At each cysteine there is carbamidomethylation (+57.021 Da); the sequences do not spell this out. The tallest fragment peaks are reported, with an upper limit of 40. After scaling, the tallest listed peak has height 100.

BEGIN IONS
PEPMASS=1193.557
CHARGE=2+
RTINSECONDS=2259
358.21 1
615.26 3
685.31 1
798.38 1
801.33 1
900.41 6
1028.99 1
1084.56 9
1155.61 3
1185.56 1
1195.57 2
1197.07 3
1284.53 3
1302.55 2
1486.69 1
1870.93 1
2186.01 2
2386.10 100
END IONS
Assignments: y11 at 1084.56, y12 at 1155.61, y15 at 1486.69, y18 at 1870.93, y20^2 at 1028.99, y21 at 2186.01, b6 at 615.26, b7 at 801.33, b8 at 900.41, b12 at 1302.55, b12-H2O at 1284.53, p at 2386.10
Top candidate: EAEGEVWVDESAPINDATSAAPK - 0.90
Explained intensity: 93%; Bonds covered: 8 of 22; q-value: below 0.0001; Observed mass: 2385.099 Da; Residues whose order the peaks leave open: E1-A2, G4-E5, D9-S11, P13-K23

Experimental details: The sample was sourced from Flavobacterium johnsoniae. Proteolysis was carried out with trypsin. Acquisition instrument: timsTOF Pro.